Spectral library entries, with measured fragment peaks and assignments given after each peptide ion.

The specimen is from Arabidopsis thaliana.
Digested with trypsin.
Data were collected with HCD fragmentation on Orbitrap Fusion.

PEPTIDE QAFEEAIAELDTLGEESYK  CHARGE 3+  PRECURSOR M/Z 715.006
110.07, 4 | 117.91, 4 | 120.08, 20 = imm. F | 121.45, 4 | 129.10, 10 = y1-H2O | 130.09, 5 = y1-NH3 | 136.08, 10 = imm. Y | 147.11, 10 = y1 | 153.27, 5 | 158.61, 6
167.82, 6 | 169.39, 6 | 173.09, 6 = int. EA-CO | 175.12, 8 | 181.62, 21 | 181.64, 8 | 187.07, 7 = int. GE | 197.13, 6 | 201.09, 23 = int. EA | 204.08, 8
217.08, 9 = int. DT | 229.12, 9 = int. LD | 277.12, 10 = int. FE | 310.18, 12 = y2 | 312.16, 6 | 332.13, 7 | 385.92, 7 | 397.21, 20 = y3 | 411.18, 7 | 429.20, 8 = int. AELD
430.71, 10 | 459.19, 11 = b4-NH3 | 489.28, 8 | 526.25, 14 = y4 | 545.21, 6 | 548.23, 8 | 578.79, 14 | 588.23, 10 = b5-NH3 | 658.28, 17 = b6-H2O | 676.29, 35 = b6
680.36, 22 | 697.38, 100 | 698.24, 12 | 698.37, 99 | 712.31, 93 = y6 | 771.38, 9 | 789.37, 26 = b7 | 825.40, 27 = y7 | 827.97, 8 | 842.41, 10 = b8-H2O
860.42, 14 = b8 | 861.61, 10 | 908.47, 28 | 926.44, 26 = y8 | 971.45, 10 = b9-H2O | 989.46, 13 = b9 | 990.47, 15 = b9 M+1 | 1023.46, 14 = y9-H2O | 1041.48, 41 = y9 | 1136.55, 8 = y10-H2O
1154.56, 10 = y10 | 1174.85, 8
ID confidence: confident, 99%